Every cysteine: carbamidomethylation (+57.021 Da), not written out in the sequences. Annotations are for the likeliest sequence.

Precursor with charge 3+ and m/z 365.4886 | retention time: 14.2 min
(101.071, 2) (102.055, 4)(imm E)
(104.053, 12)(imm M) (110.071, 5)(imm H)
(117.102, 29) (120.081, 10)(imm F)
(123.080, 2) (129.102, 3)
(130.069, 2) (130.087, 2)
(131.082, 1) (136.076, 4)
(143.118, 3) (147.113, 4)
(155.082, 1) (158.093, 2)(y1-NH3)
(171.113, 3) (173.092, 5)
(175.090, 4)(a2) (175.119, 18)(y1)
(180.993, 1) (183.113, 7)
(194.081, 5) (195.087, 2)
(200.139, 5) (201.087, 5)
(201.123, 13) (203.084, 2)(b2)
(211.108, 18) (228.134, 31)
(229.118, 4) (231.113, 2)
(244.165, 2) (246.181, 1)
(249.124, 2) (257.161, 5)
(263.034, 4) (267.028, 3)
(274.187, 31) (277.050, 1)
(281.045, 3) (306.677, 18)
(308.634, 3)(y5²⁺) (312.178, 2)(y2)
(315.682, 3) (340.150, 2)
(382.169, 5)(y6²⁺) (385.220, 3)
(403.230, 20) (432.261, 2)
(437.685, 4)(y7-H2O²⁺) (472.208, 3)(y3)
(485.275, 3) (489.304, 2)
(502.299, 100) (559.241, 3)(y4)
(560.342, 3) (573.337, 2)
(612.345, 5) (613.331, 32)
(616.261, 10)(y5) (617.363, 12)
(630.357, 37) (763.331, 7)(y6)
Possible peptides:
* MAEFGSCHR	99%
Elemental formula: C44H67N15O14S2
Monoisotopic mass: 1093.4433 Da
Bonds covered: 7 of 8
Residues the ladder does not order: M1-A2

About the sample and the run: Proteolysis: trypsin. Instrument: Orbitrap Exploris 480, HCD.